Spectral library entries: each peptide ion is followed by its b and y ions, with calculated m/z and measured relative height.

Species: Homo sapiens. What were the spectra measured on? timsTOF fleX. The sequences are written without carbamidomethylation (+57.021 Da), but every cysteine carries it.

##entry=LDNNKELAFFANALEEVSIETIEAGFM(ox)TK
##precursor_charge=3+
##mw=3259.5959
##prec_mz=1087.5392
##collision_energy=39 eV
# Ion m/z	Abund	assignment
457.204	54	b_4
670.323	9	y_6
799.365	10	y_7
845.925	9	b_15^2
850.408	100	y_15^2
898.463	47	b_8
906.950	54	y_16^2
910.447	45	b_16^2
912.450	25	y_8
942.469	67	y_17^2
959.981	80	b_17^2
1003.497	49	b_18^2
1013.497	41	y_9
1035.009	55	y_19^2
1045.531	9	b_9
1060.039	44	b_19^2
1124.560	55	b_20^2
1142.540	60	y_10
1192.600	46	b_10
1342.656	49	y_12

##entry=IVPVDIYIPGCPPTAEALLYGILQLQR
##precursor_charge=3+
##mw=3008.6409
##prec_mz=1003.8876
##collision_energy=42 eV
# Ion m/z	Abund	assignment
827.510	4	y_7
892.009	28	y_16^2
913.539	95	b_8
972.025	14	y_17^2
990.573	100	y_8
1000.535	17	y_18^2
1010.592	14	b_9
1049.062	10	y_19^2
1067.614	14	b_10
1103.657	13	y_9
1105.604	15	y_20^2
1227.644	7	b_11
1243.677	6	y_22^2
1287.778	9	y_11
1324.697	16	b_12

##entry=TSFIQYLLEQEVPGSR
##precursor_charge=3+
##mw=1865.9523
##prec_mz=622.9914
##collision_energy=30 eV
# Ion m/z	Abund	assignment
740.361	49	b_6
853.445	11	b_7
901.437	13	y_8
966.529	80	b_8
1014.521	100	y_9
1095.572	67	b_9
1127.605	11	y_10

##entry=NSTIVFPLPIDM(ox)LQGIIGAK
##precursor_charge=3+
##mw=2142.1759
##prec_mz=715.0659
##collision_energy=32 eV
# Ion m/z	Abund	assignment
799.504	23	y_8
814.958	100	y_15^2
864.492	23	y_16^2
872.488	23	b_8
921.034	98	y_17^2
946.539	84	y_9
969.540	23	b_9
1061.566	72	y_10
1082.625	23	b_10
1174.650	51	y_11